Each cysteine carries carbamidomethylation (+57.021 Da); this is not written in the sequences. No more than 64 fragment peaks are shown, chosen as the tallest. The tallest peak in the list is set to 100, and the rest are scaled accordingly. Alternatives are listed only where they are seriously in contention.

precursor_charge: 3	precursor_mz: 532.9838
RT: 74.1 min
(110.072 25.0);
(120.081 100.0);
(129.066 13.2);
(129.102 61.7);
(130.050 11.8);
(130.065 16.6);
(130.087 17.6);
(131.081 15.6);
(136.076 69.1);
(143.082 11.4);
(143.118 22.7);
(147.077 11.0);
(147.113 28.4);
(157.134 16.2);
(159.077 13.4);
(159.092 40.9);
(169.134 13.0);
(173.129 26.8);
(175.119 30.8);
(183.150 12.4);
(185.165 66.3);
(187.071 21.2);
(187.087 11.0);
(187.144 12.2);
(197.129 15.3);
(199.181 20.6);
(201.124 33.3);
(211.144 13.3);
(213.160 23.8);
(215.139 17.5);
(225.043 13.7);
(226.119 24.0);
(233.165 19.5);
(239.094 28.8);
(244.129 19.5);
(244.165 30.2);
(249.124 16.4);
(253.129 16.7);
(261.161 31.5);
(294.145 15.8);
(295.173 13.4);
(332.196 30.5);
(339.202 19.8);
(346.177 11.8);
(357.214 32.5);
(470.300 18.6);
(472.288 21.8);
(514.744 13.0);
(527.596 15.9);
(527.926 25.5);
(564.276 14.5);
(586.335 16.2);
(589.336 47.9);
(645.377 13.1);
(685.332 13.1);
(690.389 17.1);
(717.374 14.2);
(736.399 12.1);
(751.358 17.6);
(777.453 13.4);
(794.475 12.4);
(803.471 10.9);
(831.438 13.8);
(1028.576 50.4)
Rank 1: VLDKIPQLTPFTPK
Reliability: near certain, 99%
PTMs: none
Elemental formula: C76H125N17O20
Theoretical neutral mass: 1595.9287 Da
Precursor mass error: +0.6 ppm
Source protein: Arginine deiminase (GL50803_00112103, E2RU36)
Residues: 542-555
Organism: Giardia intestinalis
Order taken from the database: V1-L2, D3-I5, P6-Q7, P10-T12
Peak labels: 120.081 (imm. F), 129.102 (y1-H2O), 130.087 (y1-NH3), 147.113 (y1), 185.165 (a2), 213.160 (b2), 244.165 (y2), 295.173 (y5²⁺), 339.202 (internal-IPQ), 346.177 (internal-TPF), 357.214 (internal-LDK), 470.300 (internal-LDKI), 589.336 (y5), 690.389 (y6), 777.453 (b7-NH3), 794.475 (b7), 803.471 (y7), 1028.576 (y9)

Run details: The sample analysed here came from Giardia lamblia ATCC 50803. The sample: material: trophozoite cells; medium: TYI-S-33; strain: WB-C6; genotype: parental, metronidazole sensitive. Protease for the digest: trypsin. Precursors were fragmented using HCD; instrument: Q Exactive Plus.